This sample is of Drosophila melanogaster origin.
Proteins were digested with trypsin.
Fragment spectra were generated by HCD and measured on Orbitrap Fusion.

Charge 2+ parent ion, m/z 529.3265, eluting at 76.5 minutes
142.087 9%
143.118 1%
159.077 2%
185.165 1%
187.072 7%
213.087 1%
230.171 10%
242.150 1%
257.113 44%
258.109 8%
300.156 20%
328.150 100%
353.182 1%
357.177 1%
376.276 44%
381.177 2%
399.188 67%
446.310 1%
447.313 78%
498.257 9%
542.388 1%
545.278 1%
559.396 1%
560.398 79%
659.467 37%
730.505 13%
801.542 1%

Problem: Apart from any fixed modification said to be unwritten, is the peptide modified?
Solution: Yes (acetylation on the N-terminus and a TMT 6/10/11-plex tag on K8).

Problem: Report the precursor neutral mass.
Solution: From (m/z − 1.00728) × 2 we get 1056.638 Da.

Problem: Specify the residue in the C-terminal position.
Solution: K = lysine.

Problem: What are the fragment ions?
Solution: y1 +K[+229.1629] 376.276; y2 +A 447.313; y3 +L 560.398; y4 +V 659.467; y5 +A 730.505; y6 +A 801.542; b1 +[+42.0106]-V 142.087; b2 +D 257.113; b3 +A 328.150; b4 +A 399.188; b5 +V 498.257; y3-H2O 542.388; b4-H2O 381.177; a3 300.156; int(DA-CO) 159.077; int(DA) 187.072; int(AAV) 242.150; int(DAA) 258.109; int(DAAV) 357.177; intact tag 230.171

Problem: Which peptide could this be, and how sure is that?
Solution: {"[+42.0106]-VDAAVLAK[+229.1629]": 0.99}